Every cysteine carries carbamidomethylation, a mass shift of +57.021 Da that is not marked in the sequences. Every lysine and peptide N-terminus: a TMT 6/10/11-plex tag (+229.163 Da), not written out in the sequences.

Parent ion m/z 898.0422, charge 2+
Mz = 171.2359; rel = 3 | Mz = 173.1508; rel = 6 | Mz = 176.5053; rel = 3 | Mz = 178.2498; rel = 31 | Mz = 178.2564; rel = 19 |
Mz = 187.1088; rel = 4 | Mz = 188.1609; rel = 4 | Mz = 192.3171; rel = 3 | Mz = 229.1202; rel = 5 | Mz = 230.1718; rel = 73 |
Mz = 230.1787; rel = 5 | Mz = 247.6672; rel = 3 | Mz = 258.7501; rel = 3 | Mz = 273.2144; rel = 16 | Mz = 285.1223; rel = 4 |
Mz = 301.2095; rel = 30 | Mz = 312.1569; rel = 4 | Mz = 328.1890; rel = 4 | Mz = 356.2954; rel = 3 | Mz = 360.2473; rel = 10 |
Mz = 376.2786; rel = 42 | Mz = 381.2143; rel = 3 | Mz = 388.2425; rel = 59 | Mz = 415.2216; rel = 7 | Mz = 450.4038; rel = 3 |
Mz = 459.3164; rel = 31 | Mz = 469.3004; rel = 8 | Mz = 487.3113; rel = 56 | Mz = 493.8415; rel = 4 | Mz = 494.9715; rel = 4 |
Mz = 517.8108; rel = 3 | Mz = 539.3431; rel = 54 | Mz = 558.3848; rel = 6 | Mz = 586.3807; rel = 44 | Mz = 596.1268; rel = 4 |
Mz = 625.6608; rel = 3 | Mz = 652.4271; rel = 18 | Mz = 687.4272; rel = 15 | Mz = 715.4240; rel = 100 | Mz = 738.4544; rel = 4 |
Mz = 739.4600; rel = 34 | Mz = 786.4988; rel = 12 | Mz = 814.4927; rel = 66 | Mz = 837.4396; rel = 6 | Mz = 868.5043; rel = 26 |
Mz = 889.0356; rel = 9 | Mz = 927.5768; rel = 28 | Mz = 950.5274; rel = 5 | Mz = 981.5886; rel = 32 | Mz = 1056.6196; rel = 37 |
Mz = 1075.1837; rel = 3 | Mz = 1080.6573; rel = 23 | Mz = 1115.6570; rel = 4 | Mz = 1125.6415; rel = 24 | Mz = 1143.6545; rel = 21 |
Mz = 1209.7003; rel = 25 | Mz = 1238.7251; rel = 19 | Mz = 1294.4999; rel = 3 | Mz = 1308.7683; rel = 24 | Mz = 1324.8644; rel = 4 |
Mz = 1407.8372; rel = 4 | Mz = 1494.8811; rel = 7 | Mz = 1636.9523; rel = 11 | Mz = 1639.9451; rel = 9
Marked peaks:
- 376.2786: y1
- 539.3431: y2
- 652.4271: y3
- 739.4600: y4
- 868.5043: y5
- 981.5886: y6
- 1080.6573: y7
- 1209.7003: y8
- 1308.7683: y9
- 1407.8372: y10
- 1494.8811: y11
- 301.2095: b1
- 388.2425: b2
- 487.3113: b3
- 586.3807: b4
- 715.4240: b5
- 814.4927: b6
- 927.5768: b7
- 1056.6196: b8
- 1143.6545: b9
- 469.3004: b3-H2O
- 1125.6415: b9-H2O
- 1238.7251: b10-H2O
- 273.2144: a1
- 360.2473: a2
- 459.3164: a3
- 558.3848: a4
- 687.4272: a5
- 786.4988: a6
- 1115.6570: a9
- 889.0356: precursor-H2O(2+)
- 187.1088: int. SV
- 229.1202: int. VQ(+0.98)
- 328.1890: int. VVQ(+0.98)
- 415.2216: int. SVVQ(+0.98)
- 230.1718: cleaved tag
Proposed peptides:
#1 ASVVQ(+0.98)VLESIYK	very strong
Theoretical neutral mass: 1794.0544 Da
Precursor error: +8.6 ppm
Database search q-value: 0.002
Protein match: Basic membrane lipoprotein (Dhaf_2259, B8FSS9)
Neutral mass: 1794.070 Da

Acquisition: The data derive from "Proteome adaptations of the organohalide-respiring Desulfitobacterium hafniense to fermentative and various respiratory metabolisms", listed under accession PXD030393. The sample is from Desulfitobacterium hafniense DCB-2. Conditions of this sample: strain: DCB-2; material: cells; extract: OFF-Gel peptide fraction; fraction: 02. Protein digestion was performed with trypsin. Spectra were recorded on Orbitrap Fusion Lumos using HCD fragmentation.